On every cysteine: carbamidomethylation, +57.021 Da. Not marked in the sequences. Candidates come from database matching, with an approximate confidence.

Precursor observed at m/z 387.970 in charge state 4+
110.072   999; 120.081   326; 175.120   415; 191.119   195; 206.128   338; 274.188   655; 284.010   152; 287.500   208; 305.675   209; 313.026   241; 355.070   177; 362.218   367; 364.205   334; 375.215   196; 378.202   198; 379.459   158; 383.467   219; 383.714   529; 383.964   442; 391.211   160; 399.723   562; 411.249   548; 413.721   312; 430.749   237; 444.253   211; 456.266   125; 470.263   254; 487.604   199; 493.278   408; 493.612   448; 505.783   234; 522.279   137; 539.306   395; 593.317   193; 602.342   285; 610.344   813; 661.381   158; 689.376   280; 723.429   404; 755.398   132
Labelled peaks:
* 175.120 = y1 +R
* 274.188 = y2 +V
* 411.249 = y3 +H
* 206.128 = y3^2
* 539.306 = y4 +Q
* 610.344 = y5 +A
* 305.675 = y5^2
* 723.429 = y6 +L
* 362.218 = y6^2
* 430.749 = y7^2 +H
* 287.500 = y7^3
* 444.253 = y11^3
* 493.278 = y12^3 +F
* 375.215 = b3 +AFR
* 602.342 = b5 +LN
* 689.376 = b6 +S
* 413.721 = b7^2 +H
* 470.263 = b8^2 +L
* 505.783 = b9^2 +A
* 522.279 = y4-NH3
* 593.317 = y5-NH3
* 191.119 = a2
* 661.381 = a6
* 383.467 = p-H2O^4
* 383.714 = p-NH3^4
* 110.072 = immonium H
* 120.081 = immonium F
* 383.964 = p-NH3^4 iso1
* 493.612 = y12^3 iso1
Best candidate: AFRLNSHLAQHVR - 99%
Modifications: none
Formula: C68H109N25O17
Theoretical neutral mass: 1547.8433 Da
Explained intensity: 81%
Bond coverage: 11 of 12
From protein: Zinc finger and SCAN domain-containing protein 26 (ZSCAN26, Q16670)
Protein positions: 430-442
Observed mass: 1547.851 Da

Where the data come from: The sample derives from Homo sapiens. Proteins were cut into peptides with trypsin. Fragmentation method: HCD.